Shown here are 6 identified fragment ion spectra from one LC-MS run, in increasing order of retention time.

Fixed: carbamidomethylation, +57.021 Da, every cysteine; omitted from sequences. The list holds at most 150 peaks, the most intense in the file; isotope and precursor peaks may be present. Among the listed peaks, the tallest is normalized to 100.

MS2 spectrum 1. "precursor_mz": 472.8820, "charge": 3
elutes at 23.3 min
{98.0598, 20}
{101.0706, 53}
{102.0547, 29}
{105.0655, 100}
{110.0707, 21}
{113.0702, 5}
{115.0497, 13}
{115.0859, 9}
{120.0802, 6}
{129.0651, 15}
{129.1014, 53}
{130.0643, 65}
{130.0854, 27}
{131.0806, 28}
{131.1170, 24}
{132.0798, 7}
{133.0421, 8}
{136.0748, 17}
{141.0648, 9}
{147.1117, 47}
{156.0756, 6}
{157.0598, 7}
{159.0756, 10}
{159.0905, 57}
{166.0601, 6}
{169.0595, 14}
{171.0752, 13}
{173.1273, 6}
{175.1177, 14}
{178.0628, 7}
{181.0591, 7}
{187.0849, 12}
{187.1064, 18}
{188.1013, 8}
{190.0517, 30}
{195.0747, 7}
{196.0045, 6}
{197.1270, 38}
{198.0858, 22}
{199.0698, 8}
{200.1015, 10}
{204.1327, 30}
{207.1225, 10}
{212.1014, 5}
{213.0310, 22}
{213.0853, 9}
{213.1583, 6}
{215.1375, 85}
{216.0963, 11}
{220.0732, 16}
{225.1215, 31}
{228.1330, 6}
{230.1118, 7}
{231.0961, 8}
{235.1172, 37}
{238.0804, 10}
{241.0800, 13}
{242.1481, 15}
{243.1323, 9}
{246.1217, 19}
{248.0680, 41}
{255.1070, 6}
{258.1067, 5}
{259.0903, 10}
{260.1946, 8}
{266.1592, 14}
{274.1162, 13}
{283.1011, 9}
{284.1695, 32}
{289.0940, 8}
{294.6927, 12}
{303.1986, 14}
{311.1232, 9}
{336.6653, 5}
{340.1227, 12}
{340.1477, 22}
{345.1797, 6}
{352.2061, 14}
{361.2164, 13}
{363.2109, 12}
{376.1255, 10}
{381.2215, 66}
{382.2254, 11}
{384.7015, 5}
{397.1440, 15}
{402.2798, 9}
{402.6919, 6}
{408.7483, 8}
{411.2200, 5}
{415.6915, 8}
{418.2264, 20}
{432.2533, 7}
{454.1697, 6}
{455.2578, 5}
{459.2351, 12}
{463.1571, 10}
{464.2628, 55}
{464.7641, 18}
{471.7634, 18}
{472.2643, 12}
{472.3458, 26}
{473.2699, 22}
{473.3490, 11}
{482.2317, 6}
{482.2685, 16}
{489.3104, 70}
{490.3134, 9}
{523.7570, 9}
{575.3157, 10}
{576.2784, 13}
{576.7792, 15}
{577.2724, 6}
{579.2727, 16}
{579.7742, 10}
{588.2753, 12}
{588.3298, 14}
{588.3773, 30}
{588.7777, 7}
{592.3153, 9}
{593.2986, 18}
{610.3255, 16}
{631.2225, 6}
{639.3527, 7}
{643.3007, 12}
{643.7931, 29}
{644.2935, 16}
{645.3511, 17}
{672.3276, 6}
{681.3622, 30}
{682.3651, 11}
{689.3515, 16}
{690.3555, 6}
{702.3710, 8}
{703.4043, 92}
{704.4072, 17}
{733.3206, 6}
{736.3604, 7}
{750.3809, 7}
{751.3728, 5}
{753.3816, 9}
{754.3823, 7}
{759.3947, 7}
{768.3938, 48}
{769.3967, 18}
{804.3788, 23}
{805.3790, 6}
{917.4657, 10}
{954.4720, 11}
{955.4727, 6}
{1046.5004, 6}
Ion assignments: {"101.0706": "imm. Q", "110.0707": "imm. H", "129.1014": "y1-18", "130.0854": "y1-17", "133.0421": "imm. C(cam)", "147.1117": "y1", "159.0905": "imm. W", "220.0732": "a2", "248.0680": "b2", "266.1592": "y2-18", "284.1695": "y2", "363.2109": "y3-18", "376.1255": "b3", "381.2215": "y3", "382.2254": "y3 M+1", "384.7015": "y7^2", "463.1571": "b4", "464.2628": "y4-18", "482.2685": "y4", "576.2784": "y10-18^2", "576.7792": "y10-18^2 M+1", "592.3153": "y5-18", "593.2986": "y5-17", "610.3255": "y5", "631.2225": "b5-18", "681.3622": "y6", "682.3651": "y6 M+1", "750.3809": "y7-18", "751.3728": "y7-17", "768.3938": "y7", "769.3967": "y7 M+1", "954.4720": "y8", "955.4727": "y8 M+1"}
Call: SCQSWSAQTPHK (prob. 99%)
Formula: C59H89N19O20S; Theoretical neutral mass: 1415.6252 Da; Error: -0.7 ppm; Neutral mass: 1415.624 Da

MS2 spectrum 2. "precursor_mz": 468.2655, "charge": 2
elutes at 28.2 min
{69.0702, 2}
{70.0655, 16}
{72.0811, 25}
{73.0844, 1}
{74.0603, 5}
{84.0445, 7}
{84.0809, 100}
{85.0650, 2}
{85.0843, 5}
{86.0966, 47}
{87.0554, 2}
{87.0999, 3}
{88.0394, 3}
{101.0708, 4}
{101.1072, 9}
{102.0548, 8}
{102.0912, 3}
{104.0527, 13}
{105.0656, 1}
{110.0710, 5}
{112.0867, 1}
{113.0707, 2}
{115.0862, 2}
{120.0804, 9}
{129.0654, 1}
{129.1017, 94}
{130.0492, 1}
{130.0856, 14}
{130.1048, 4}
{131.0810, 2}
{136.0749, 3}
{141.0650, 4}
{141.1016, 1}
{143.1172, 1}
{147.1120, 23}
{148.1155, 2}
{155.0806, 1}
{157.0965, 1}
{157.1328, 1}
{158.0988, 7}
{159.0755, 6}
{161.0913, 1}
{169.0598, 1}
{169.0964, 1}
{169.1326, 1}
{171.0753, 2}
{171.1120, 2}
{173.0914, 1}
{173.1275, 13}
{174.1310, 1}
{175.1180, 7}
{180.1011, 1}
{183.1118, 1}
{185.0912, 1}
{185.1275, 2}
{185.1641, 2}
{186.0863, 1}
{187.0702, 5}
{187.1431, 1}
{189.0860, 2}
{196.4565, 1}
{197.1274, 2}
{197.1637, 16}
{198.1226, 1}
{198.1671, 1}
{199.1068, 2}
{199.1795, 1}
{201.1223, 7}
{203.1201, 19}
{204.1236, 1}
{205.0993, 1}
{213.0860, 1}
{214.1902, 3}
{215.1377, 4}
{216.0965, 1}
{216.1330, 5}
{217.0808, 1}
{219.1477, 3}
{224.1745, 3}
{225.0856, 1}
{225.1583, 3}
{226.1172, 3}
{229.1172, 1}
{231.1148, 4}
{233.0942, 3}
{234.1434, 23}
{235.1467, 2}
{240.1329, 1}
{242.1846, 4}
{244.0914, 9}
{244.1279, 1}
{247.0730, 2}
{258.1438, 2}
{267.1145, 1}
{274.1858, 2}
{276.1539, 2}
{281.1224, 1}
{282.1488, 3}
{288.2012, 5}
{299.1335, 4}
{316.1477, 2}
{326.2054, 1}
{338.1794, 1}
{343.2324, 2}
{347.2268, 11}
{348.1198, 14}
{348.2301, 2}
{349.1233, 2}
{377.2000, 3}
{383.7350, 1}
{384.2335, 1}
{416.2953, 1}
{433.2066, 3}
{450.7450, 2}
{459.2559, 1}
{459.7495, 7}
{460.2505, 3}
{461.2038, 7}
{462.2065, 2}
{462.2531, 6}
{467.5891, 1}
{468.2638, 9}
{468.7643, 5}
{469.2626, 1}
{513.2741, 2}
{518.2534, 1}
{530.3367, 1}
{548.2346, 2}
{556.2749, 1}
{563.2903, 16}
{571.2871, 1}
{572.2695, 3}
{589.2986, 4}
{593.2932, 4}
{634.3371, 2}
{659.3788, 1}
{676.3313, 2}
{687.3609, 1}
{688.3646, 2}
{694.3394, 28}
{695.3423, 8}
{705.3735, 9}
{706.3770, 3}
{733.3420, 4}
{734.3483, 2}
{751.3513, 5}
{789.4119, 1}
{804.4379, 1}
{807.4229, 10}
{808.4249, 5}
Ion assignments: {"74.0603": "imm. T", "84.0809": "imm. K-17", "85.0843": "imm. K-17 M+1", "86.0966": "imm. L/I", "87.0999": "imm. L/I M+1", "88.0394": "imm. D", "101.1072": "a1", "104.0527": "imm. M", "129.1017": "y1-18", "130.0856": "y1-17", "130.1048": "y1-18 M+1", "147.1120": "y1", "148.1155": "y1 M+1", "214.1902": "a2", "216.1330": "y2-18", "224.1745": "b2-18", "225.1583": "b2-17", "234.1434": "y2", "235.1467": "y2 M+1", "242.1846": "b2", "316.1477": "int. DIS", "326.2054": "b3-17", "343.2324": "b3", "347.2268": "y3", "348.1198": "int. TMD", "348.2301": "y3 M+1", "349.1233": "int. TMD M+1", "459.2559": "prec-18^2", "459.7495": "prec-17^2", "460.2505": "prec-17^2 M+1", "461.2038": "int. ITMD", "462.2065": "int. ITMD M+1", "462.2531": "y4", "468.2638": "prec^2", "468.7643": "prec^2 M+1", "469.2626": "prec^2 M+2", "571.2871": "b5-18", "572.2695": "b5-17", "589.2986": "b5", "593.2932": "y5", "676.3313": "y6-18", "694.3394": "y6", "695.3423": "y6 M+1", "789.4119": "b7", "807.4229": "y7", "808.4249": "y7 M+1"}
Call: KITMDISK (prob. 99%)
Formula: C40H74N10O13S; Theoretical neutral mass: 934.5158 Da; Error: +0.7 ppm; Neutral mass: 934.516 Da

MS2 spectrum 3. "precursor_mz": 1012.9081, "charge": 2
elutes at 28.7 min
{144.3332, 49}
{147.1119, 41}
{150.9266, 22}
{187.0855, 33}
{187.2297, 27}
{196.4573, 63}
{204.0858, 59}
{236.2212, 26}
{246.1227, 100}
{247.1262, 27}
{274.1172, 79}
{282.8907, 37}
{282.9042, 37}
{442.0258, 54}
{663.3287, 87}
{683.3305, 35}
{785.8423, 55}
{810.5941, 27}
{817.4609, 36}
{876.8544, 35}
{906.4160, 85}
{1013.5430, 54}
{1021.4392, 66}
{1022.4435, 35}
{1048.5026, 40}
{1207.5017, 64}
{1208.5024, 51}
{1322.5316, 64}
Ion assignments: {"147.1119": "y1", "246.1227": "a2", "247.1262": "a2 M+1", "274.1172": "b2", "663.3287": "y7", "906.4160": "y10", "1021.4392": "y11", "1022.4435": "y11 M+1", "1207.5017": "y13", "1208.5024": "y13 M+1", "1322.5316": "y14"}
Call: SWSNNNDGEDGGEGSSGEVK (prob. 90%)
Formula: C79H117N25O38; Theoretical neutral mass: 2023.7991 Da; Error: +1.2 ppm; Neutral mass: 2023.802 Da

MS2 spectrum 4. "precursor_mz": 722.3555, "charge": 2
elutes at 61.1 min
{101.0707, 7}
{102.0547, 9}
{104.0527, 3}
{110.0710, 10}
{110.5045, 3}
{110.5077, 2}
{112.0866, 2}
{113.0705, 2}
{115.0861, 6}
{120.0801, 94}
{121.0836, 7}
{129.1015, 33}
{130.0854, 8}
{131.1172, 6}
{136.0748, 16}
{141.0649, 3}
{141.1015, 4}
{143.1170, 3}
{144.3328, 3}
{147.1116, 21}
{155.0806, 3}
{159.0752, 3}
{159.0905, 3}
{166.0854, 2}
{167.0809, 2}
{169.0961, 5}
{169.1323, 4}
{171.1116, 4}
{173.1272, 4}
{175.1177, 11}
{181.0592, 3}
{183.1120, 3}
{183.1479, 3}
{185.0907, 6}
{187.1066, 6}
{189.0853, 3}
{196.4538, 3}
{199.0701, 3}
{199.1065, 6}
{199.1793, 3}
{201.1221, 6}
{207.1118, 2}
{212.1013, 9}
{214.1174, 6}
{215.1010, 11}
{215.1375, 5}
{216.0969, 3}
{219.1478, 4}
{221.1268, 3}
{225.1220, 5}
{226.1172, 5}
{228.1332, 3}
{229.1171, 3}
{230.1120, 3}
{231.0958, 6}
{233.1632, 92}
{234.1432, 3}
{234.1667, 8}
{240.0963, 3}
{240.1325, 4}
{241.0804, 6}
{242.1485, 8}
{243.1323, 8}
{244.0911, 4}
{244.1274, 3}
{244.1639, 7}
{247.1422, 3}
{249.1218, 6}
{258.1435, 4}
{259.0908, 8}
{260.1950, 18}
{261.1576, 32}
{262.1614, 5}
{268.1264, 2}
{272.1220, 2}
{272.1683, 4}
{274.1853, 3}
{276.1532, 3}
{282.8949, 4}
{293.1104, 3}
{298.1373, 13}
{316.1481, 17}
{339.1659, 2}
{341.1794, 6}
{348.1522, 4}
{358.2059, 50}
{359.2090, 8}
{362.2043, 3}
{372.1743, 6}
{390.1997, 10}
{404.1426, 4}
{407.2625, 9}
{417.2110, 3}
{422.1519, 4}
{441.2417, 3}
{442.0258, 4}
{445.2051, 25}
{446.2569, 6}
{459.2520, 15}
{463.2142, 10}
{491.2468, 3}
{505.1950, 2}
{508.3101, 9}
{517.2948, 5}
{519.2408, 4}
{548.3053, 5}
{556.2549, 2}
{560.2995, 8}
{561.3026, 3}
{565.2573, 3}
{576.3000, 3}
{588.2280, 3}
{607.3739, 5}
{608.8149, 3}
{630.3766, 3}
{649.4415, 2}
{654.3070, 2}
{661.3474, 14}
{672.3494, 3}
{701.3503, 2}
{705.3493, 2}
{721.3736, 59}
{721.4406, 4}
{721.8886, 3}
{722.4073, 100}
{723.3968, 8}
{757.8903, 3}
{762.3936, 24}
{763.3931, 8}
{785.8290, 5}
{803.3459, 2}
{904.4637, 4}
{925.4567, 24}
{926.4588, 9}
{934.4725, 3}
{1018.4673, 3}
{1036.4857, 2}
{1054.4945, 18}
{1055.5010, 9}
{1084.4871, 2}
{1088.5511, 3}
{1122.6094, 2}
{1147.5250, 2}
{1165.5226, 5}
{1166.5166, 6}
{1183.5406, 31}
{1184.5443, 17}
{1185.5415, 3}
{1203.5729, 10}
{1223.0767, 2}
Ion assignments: {"102.0547": "imm. E", "120.0801": "imm. F", "121.0836": "imm. F M+1", "129.1015": "y1-18", "130.0854": "y1-17", "136.0748": "imm. Y", "147.1116": "y1", "171.1116": "int. TP-28", "199.1065": "int. TP", "212.1013": "int. PN", "215.1375": "int. LE-28", "225.1220": "int. LE-18", "231.0958": "int. EE-28", "233.1632": "a2", "234.1667": "a2 M+1", "241.0804": "int. EE-18", "243.1323": "int. LE", "244.1274": "y2-17", "259.0908": "int. EE", "261.1576": "b2", "262.1614": "b2 M+1", "293.1104": "int. EY", "341.1794": "y3-17", "358.2059": "y3", "359.2090": "y3 M+1", "362.2043": "a3", "372.1743": "int. LEE", "390.1997": "b3", "404.1426": "int. EEY-18", "422.1519": "int. EEY", "441.2417": "y4-18", "459.2520": "y4", "491.2468": "a4", "519.2408": "b4", "560.2995": "y5", "561.3026": "y5 M+1", "661.3474": "y6", "762.3936": "y7", "763.3931": "y7 M+1", "925.4567": "y8", "926.4588": "y8 M+1", "1036.4857": "y9-18", "1054.4945": "y9", "1055.5010": "y9 M+1", "1165.5226": "b10-18", "1166.5166": "y10-17", "1183.5406": "b10", "1184.5443": "b10 M+1", "1185.5415": "b10 M+2"}
Call: FLEEYTTTTPNK (prob. 99%)
Formula: C65H98N14O23; Theoretical neutral mass: 1442.6929 Da; Error: +2.4 ppm; Neutral mass: 1442.696 Da

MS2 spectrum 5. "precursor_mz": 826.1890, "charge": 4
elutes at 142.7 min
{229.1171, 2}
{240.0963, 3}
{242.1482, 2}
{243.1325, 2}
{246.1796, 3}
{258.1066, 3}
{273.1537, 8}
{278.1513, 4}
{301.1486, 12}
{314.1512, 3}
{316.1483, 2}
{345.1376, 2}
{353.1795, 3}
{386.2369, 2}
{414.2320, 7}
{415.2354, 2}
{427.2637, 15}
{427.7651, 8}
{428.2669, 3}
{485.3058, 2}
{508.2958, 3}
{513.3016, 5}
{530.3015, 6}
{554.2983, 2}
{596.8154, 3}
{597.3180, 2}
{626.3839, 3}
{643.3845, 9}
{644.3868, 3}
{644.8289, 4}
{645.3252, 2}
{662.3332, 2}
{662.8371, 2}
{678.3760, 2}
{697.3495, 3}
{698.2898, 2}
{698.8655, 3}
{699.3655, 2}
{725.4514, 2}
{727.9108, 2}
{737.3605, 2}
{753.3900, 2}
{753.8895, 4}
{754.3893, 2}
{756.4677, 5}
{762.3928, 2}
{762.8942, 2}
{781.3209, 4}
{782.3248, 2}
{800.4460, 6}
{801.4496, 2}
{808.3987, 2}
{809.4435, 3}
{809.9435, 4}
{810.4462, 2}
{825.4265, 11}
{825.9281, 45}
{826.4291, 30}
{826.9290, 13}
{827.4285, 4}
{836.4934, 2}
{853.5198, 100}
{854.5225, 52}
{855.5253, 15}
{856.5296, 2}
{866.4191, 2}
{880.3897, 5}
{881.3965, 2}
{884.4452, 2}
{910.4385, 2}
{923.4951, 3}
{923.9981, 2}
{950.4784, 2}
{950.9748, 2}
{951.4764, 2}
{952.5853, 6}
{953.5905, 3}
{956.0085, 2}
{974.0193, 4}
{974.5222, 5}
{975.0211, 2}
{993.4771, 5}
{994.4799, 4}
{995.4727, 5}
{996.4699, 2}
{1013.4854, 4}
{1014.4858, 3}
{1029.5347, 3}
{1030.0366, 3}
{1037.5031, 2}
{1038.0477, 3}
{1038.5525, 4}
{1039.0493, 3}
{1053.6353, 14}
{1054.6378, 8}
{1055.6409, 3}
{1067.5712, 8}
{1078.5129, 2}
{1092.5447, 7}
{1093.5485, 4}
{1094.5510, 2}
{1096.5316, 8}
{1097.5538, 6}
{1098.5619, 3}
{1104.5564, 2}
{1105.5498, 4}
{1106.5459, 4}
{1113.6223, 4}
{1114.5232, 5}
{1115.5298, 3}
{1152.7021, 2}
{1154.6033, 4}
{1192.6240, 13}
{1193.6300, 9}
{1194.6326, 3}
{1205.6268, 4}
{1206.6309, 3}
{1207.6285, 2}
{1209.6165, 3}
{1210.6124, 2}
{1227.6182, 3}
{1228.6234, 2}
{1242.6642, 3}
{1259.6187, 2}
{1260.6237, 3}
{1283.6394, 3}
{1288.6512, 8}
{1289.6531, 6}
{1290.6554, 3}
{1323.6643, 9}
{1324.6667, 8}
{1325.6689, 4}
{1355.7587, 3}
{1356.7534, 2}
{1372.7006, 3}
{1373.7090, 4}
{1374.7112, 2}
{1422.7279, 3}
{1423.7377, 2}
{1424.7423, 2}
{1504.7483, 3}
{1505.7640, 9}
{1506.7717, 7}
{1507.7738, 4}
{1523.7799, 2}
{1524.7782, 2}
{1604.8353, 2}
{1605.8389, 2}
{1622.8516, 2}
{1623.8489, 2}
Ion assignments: {"240.0963": "b2-18", "246.1796": "y2", "258.1066": "b2", "353.1795": "b3-18", "678.3760": "y12^2", "727.9108": "y13^2", "800.4460": "y7", "801.4496": "y7 M+1", "809.4435": "y14^2", "809.9435": "y14^2 M+1", "810.4462": "y14^2 M+2", "884.4452": "b7", "923.4951": "y16^2", "923.9981": "y16^2 M+1", "974.0193": "y17^2", "974.5222": "y17^2 M+1", "975.0211": "y17^2 M+2", "995.4727": "b8-18", "996.4699": "b8-18 M+1", "1013.4854": "b8", "1014.4858": "b8 M+1", "1029.5347": "y18-17^2", "1030.0366": "y18-17^2 M+1", "1038.0477": "y18^2", "1038.5525": "y18^2 M+1", "1039.0493": "y18^2 M+2", "1096.5316": "b9-18", "1113.6223": "y10", "1114.5232": "b9", "1115.5298": "b9 M+1", "1209.6165": "b10-18", "1210.6124": "b10-18 M+1", "1227.6182": "b10", "1228.6234": "b10 M+1", "1242.6642": "y11", "1355.7587": "y12", "1356.7534": "y12 M+1"}
Call: EQLEREVETIQTDIYVLEGQKPQDTIVK (prob. 90%)
Formula: C144H237N37O51; Theoretical neutral mass: 3300.7089 Da; Error: +5.4 ppm; Neutral mass: 3300.727 Da

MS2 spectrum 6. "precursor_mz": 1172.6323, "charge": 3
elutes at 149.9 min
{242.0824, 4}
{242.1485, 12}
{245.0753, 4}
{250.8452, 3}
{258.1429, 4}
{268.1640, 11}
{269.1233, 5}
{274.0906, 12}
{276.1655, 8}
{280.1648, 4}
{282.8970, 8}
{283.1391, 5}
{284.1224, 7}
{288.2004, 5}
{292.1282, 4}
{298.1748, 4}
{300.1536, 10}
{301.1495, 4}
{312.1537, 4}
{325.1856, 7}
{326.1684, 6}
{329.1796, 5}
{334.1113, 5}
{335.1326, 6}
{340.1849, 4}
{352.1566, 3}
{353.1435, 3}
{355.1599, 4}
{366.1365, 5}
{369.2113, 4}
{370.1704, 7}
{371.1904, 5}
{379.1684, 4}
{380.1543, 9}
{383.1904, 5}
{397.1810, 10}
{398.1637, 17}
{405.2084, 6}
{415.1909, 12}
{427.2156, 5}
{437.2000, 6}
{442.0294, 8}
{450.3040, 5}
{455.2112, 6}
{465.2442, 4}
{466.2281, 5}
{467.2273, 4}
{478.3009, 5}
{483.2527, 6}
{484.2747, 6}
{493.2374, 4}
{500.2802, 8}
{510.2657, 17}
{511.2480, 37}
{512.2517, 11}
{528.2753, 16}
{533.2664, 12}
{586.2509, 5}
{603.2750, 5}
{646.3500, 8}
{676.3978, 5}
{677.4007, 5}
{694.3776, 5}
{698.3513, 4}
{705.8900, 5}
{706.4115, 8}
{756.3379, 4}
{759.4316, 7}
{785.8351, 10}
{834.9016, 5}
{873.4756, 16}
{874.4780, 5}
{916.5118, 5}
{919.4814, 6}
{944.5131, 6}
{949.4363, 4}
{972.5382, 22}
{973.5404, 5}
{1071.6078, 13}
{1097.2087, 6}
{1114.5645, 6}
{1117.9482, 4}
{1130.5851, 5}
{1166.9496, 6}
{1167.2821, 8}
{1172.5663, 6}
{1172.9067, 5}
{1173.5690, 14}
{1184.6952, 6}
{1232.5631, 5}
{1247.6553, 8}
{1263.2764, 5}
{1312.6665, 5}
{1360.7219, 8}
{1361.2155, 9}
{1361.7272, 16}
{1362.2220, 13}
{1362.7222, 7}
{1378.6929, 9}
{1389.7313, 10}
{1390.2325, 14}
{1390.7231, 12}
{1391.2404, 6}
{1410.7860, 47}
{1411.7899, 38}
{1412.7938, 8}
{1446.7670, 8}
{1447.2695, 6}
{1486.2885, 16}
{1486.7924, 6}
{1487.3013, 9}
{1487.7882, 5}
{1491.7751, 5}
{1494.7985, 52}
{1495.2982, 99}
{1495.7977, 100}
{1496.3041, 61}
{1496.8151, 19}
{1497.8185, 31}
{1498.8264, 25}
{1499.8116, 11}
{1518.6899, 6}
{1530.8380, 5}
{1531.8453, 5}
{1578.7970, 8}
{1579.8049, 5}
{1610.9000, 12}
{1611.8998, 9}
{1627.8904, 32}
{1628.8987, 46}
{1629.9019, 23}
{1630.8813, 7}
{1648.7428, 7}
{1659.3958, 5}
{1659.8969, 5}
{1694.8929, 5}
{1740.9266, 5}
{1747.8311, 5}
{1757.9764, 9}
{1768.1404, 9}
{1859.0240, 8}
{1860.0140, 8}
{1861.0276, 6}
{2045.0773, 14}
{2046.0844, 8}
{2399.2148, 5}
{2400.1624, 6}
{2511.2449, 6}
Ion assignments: {"242.1485": "int. LQ", "268.1640": "int. PLG", "276.1655": "y2", "280.1648": "int. LSP-18", "283.1391": "b3-18", "284.1224": "b3-17", "298.1748": "int. LSP", "301.1495": "b3", "325.1856": "int. NLP", "329.1796": "int. TNL", "340.1849": "int. PEL", "371.1904": "int. LQE", "397.1810": "b4-18", "398.1637": "b4-17", "405.2084": "y3", "415.1909": "b4", "427.2156": "int. LSPE", "478.3009": "int. PLGPI", "484.2747": "int. LLQE", "500.2802": "a5", "510.2657": "b5-18", "511.2480": "b5-17", "512.2517": "b5-17 M+1", "528.2753": "b5", "533.2664": "y4", "646.3500": "y5", "705.8900": "y12^2", "759.4316": "y6", "873.4756": "y7", "874.4780": "y7 M+1", "972.5382": "y8", "973.5404": "y8 M+1", "1071.6078": "y9", "1166.9496": "prec-17^3", "1167.2821": "prec-17^3 M+1", "1184.6952": "y10", "1389.7313": "y25^2", "1390.2325": "y25^2 M+1", "1390.7231": "y25^2 M+2", "1410.7860": "y12", "1411.7899": "y12 M+1", "1412.7938": "y12 M+2", "1486.2885": "y27-17^2", "1486.7924": "y27-17^2 M+1", "1487.3013": "y27-17^2 M+2", "1494.7985": "y27^2", "1495.2982": "y27^2 M+1", "1495.7977": "y27^2 M+2", "1496.3041": "y27^2 M+3", "1497.8185": "y13", "1498.8264": "y13 M+1", "1610.9000": "y14", "1611.8998": "y14 M+1", "1740.9266": "y15-17", "1757.9764": "y15", "1859.0240": "y16", "1860.0140": "y16 M+1", "1861.0276": "y16 M+2", "2045.0773": "y18", "2046.0844": "y18 M+1"}
Call: QATNLPLGPIIDTHGETFLSPELVVNLLQETR (prob. 99%)
Formula: C157H255N41O50; Theoretical neutral mass: 3514.8671 Da; Error: +2.3 ppm; Neutral mass: 3514.875 Da

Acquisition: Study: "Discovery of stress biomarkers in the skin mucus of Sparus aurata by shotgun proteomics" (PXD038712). Sample species: Sparus aurata. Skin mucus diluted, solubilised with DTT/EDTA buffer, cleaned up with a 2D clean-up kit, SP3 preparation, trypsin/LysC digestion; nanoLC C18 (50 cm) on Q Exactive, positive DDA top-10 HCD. Sample details: material: skin mucus; treatment: hypoxia. Digestion enzyme: trypsin. The measurements were made on Q Exactive.